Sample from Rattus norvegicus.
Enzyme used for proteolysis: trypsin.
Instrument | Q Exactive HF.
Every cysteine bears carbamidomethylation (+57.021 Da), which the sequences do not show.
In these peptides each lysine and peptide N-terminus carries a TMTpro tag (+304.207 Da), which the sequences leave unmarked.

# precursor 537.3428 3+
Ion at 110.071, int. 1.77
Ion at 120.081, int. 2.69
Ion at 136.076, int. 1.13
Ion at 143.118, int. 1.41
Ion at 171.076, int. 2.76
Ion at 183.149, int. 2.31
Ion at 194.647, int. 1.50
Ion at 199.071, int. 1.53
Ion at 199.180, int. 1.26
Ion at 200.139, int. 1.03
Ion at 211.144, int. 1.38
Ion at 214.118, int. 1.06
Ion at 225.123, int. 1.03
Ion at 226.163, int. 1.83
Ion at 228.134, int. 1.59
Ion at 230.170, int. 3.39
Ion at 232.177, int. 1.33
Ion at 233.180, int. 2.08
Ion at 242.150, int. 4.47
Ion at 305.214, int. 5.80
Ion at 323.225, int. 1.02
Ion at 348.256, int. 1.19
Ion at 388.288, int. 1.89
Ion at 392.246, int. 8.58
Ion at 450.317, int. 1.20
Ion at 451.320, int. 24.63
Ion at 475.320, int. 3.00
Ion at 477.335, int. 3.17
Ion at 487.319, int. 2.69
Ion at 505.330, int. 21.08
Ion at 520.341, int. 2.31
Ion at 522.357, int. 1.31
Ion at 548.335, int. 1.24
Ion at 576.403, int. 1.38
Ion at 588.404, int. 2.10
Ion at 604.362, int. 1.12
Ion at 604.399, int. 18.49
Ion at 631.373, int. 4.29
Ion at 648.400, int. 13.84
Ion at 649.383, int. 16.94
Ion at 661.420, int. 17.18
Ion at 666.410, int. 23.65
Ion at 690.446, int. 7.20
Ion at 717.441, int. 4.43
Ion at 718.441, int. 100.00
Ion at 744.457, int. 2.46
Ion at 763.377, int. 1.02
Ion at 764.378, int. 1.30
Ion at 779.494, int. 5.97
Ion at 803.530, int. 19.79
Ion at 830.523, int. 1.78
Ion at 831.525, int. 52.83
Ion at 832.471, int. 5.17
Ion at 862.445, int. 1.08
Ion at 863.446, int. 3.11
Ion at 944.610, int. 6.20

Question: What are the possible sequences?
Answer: SIVGGLLQSK
Confidence: high

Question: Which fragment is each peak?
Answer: y1 = 451.32; y1(2+) = 226.16; y3 = 666.41; y4 = 779.49; b1 = 392.25; b2 = 505.33; b3 = 604.40; b4 = 661.42; b5 = 718.44; b6 = 831.53; b7 = 944.61; y2-H2O = 520.34; y3-H2O = 648.40; y3-NH3 = 649.38; b2-H2O = 487.32; a2 = 477.34; a3 = 576.40; a5 = 690.45; a6 = 803.53; internal VGG = 214.12; internal GGL = 228.13; internal LQ = 242.15; intact tag = 305.21

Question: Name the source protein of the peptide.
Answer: Nuclear pore complex protein Nup98-Nup96 (Nup98, P49793), residues 1042 to 1051.

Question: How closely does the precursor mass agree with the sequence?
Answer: Calculated m/z 537.3426 implies an error of +0.4 ppm.

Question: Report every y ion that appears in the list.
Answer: y1, y3 and y4.

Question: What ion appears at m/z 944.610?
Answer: The identity of the m/z 944.610 peak is b7: the first 7 residues (SIVGGLL), charge 1+.